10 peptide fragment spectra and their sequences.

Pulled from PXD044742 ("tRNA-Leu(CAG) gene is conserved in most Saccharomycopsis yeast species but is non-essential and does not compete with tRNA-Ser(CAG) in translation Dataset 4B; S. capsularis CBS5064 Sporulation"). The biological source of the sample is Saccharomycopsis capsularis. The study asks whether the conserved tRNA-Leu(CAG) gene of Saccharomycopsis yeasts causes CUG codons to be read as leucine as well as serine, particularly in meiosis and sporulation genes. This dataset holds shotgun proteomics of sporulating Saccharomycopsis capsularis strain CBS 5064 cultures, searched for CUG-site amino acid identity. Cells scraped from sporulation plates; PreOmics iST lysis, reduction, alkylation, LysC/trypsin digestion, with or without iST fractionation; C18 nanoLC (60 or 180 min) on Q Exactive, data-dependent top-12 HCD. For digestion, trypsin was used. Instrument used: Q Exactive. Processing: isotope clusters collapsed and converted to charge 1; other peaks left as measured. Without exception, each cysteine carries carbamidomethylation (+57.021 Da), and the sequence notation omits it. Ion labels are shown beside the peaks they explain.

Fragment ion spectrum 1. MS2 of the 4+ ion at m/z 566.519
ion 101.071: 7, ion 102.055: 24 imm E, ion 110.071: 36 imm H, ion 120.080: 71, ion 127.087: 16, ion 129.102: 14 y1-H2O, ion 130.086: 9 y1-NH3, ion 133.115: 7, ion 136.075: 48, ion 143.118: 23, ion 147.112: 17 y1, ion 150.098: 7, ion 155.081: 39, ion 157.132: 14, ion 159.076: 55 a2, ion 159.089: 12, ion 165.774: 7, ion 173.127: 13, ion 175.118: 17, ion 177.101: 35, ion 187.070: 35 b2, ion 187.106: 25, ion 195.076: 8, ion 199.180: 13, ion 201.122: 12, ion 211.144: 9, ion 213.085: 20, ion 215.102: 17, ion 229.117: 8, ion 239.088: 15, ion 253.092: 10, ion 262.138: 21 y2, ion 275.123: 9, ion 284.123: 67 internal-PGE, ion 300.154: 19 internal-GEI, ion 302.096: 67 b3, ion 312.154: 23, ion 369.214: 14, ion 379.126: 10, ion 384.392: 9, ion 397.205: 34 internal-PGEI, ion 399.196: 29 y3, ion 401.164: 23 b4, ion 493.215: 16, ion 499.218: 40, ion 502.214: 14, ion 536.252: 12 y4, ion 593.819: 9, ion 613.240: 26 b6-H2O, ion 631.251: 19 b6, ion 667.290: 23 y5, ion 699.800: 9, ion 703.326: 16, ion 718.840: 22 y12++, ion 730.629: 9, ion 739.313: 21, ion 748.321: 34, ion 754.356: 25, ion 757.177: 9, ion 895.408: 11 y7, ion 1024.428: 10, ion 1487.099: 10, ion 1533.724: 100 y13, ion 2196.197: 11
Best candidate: DADVETVPGEILEDLMHHDK
Certainty: very strong, 99%

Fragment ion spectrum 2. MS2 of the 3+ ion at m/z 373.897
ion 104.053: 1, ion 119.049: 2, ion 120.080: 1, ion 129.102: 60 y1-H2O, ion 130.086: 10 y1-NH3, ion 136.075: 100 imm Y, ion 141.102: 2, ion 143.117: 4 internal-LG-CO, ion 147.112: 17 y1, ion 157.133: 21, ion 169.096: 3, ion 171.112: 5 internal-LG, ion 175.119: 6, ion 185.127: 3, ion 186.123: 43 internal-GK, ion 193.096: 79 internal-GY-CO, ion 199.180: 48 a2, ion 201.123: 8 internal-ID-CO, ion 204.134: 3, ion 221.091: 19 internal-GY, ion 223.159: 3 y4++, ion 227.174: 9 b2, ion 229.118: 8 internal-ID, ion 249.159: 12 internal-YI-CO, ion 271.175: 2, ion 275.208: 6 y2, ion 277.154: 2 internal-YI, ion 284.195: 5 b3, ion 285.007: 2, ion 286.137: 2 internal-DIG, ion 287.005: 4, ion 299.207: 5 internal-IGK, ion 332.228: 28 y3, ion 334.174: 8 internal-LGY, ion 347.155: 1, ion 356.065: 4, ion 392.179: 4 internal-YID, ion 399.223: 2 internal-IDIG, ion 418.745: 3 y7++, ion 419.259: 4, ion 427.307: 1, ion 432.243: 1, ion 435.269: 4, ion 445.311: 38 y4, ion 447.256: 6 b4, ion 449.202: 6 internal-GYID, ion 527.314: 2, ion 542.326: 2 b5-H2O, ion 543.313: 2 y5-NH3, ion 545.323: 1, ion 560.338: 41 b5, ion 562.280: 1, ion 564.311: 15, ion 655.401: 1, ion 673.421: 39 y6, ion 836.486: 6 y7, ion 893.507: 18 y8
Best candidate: ILGYIDIGKK
Certainty: very strong, 99%

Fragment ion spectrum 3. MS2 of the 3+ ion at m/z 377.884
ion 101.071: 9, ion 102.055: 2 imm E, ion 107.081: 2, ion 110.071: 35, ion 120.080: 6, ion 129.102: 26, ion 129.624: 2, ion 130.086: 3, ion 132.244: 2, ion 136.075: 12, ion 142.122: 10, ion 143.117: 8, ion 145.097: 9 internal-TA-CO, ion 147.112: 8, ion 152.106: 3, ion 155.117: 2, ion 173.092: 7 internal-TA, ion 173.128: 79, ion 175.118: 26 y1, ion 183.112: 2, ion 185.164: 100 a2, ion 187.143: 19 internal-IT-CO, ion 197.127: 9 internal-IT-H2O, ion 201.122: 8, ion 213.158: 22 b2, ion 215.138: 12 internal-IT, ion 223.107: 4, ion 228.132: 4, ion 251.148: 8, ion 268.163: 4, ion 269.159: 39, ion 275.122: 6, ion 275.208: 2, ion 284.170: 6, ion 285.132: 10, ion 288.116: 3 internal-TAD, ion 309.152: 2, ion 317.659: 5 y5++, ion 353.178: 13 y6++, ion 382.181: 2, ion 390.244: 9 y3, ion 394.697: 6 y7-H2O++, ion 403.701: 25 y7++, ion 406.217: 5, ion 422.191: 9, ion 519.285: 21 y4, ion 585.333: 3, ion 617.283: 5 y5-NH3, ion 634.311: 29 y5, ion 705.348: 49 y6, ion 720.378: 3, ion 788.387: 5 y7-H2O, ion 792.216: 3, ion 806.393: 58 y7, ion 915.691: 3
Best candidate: IVITADESKR
Certainty: very strong, 99%

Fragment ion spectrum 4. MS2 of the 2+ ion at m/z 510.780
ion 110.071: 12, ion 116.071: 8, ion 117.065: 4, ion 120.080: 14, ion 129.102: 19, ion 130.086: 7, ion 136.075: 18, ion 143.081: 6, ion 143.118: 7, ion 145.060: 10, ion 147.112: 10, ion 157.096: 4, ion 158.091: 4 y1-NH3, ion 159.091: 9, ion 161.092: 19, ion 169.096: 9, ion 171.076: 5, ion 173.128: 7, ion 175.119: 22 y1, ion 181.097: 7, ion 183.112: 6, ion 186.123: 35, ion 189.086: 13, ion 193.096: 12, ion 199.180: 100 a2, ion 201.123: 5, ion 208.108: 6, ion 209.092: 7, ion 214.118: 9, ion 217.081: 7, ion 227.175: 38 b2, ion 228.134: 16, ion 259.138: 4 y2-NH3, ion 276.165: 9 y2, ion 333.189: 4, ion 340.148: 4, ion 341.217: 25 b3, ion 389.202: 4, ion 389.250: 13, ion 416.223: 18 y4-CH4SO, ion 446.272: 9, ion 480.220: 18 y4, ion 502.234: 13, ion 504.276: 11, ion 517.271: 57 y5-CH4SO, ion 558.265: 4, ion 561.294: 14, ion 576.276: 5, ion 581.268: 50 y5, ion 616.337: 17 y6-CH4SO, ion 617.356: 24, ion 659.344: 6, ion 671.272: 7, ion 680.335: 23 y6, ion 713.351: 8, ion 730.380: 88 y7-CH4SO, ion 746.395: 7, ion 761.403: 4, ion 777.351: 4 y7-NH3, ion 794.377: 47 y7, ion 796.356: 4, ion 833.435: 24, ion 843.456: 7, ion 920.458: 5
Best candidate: LLNVTGM[Oxidation]TR
Certainty: very strong, 99%

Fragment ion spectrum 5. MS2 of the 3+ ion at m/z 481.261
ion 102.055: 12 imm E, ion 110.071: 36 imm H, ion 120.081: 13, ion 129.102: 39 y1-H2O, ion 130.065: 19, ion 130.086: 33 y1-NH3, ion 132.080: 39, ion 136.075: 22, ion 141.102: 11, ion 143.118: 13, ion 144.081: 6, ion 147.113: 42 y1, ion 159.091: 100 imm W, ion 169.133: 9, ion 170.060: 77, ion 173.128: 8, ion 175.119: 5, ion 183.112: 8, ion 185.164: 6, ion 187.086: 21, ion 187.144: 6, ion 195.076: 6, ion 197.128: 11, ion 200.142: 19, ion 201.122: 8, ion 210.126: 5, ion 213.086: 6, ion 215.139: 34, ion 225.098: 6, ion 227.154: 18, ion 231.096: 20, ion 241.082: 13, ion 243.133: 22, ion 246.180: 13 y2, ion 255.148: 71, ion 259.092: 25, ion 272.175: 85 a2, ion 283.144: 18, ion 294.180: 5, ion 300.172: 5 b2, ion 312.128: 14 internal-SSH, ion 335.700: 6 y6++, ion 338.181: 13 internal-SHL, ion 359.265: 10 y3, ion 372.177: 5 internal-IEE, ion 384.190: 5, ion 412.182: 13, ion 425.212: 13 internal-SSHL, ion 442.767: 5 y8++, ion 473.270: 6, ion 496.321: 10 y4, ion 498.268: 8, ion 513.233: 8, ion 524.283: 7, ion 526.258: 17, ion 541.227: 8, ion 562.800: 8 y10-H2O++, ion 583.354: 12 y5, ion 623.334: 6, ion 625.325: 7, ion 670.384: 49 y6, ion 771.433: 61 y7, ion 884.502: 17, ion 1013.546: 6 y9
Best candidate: WIEELTSSHLVK
Certainty: very strong, 99%

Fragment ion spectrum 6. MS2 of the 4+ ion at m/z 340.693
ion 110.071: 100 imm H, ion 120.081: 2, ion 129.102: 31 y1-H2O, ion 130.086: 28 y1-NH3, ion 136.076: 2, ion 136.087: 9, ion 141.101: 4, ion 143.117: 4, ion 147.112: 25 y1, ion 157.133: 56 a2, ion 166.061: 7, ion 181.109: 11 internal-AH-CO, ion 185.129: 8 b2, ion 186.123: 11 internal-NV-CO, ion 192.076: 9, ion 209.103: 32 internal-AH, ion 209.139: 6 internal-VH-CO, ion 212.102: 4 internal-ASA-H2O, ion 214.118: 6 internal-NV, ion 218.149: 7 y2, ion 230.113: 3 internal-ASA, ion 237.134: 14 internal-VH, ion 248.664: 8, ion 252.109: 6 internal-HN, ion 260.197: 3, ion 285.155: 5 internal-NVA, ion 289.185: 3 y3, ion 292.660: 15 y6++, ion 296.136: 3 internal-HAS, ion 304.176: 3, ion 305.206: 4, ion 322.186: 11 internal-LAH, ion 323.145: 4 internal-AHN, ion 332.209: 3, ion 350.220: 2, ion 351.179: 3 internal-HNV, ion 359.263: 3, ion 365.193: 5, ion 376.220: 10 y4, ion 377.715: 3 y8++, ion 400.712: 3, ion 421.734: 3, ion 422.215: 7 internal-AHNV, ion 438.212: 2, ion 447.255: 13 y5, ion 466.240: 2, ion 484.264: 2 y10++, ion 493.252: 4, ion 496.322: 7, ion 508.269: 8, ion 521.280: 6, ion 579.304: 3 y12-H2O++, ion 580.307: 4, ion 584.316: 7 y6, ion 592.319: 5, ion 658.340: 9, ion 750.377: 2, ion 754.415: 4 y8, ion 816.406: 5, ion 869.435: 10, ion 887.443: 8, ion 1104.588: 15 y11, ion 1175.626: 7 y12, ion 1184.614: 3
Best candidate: ALAHNVAVHASAAK
Certainty: very strong, 99%

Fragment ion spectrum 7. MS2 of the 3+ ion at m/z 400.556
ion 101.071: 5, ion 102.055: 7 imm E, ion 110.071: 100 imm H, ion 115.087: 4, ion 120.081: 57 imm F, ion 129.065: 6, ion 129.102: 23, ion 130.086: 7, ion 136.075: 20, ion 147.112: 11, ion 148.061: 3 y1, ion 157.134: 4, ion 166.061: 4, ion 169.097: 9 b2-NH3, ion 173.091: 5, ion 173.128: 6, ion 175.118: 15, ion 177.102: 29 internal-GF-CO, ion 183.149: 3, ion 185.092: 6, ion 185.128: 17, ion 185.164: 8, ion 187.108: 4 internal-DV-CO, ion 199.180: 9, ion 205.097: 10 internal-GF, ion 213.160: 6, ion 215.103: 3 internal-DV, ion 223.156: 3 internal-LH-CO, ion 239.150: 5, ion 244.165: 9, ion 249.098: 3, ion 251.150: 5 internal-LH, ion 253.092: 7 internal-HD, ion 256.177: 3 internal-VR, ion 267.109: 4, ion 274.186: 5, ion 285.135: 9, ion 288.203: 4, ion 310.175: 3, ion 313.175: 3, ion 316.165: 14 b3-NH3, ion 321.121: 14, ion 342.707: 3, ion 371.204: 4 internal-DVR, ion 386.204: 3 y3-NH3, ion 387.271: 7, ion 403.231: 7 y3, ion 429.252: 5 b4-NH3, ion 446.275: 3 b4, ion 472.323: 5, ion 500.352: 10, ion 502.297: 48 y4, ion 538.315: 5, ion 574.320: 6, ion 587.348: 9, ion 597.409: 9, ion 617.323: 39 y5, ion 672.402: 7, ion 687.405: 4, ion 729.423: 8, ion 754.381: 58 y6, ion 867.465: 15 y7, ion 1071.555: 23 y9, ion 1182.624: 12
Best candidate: KGFLHDVRVE
Certainty: very strong, 99%

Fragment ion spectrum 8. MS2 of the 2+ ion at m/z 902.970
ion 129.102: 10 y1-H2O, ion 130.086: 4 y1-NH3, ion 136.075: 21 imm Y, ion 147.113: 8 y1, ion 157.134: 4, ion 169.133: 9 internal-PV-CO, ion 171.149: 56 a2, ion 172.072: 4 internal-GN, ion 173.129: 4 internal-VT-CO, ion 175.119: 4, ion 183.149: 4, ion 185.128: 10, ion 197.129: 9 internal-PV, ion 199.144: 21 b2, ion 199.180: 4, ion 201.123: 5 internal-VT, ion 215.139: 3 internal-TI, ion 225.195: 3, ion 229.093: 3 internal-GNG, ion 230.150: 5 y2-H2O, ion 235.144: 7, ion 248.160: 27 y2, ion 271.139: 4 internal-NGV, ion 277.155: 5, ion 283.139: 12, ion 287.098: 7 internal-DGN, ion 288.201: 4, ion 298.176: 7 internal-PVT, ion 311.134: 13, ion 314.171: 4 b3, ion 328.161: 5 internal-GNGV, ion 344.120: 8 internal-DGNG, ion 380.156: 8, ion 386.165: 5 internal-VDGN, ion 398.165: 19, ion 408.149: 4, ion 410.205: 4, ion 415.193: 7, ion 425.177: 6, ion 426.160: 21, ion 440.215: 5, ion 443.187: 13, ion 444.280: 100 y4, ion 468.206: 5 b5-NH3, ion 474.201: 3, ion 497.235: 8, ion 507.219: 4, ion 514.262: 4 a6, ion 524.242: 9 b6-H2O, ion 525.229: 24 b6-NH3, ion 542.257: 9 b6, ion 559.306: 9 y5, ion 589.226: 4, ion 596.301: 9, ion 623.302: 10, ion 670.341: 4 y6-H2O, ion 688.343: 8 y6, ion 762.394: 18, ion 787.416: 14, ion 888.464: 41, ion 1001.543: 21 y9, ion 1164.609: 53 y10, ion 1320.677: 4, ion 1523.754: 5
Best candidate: VVDGNGVYVTIEDPVTK
Certainty: very strong, 99%

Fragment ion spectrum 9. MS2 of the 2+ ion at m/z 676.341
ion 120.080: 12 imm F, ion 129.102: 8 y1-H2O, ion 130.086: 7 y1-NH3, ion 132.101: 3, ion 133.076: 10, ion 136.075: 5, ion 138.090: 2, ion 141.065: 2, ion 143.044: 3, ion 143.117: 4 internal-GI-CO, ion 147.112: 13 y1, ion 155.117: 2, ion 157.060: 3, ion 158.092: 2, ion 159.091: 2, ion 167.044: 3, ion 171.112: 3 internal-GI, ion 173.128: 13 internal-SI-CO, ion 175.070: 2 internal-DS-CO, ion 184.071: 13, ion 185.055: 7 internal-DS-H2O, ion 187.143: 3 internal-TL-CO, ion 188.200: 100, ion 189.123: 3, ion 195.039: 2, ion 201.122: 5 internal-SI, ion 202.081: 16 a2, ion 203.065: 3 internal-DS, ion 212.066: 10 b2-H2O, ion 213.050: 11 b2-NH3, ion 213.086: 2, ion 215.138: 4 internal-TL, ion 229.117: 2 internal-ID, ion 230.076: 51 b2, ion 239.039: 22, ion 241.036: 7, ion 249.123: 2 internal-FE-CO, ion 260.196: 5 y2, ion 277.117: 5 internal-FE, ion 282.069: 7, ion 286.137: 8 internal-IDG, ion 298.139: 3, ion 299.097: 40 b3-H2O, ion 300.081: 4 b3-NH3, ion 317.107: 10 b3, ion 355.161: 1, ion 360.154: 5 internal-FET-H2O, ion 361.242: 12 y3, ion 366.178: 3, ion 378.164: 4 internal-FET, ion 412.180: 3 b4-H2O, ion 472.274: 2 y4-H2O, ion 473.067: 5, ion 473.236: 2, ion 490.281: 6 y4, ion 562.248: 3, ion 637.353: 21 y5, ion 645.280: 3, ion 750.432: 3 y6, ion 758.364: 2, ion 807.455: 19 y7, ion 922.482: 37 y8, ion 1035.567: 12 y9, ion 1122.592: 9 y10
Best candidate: NDSIDGIFETLK
Certainty: very strong, 99%

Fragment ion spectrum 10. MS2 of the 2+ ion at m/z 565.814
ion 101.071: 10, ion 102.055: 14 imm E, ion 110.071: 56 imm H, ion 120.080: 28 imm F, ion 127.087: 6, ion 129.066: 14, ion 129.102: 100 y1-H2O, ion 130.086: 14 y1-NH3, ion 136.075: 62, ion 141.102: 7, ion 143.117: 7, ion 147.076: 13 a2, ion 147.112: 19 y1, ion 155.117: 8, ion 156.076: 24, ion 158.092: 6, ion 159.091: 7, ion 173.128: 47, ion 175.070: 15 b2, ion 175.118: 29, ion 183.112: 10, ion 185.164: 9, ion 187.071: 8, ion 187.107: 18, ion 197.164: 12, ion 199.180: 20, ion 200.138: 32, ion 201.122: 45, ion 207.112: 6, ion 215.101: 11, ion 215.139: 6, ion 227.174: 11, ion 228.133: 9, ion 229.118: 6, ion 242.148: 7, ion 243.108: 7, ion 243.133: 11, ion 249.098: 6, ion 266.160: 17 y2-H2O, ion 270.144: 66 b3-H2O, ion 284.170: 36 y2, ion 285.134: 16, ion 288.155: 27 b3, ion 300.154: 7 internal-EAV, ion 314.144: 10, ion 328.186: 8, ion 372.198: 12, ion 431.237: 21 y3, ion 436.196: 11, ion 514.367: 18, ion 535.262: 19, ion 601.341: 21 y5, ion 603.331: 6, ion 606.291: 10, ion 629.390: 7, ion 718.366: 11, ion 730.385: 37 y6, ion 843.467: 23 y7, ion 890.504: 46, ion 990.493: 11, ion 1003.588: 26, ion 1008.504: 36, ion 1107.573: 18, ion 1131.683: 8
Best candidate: SSILEAVFHK
Certainty: very strong, 99%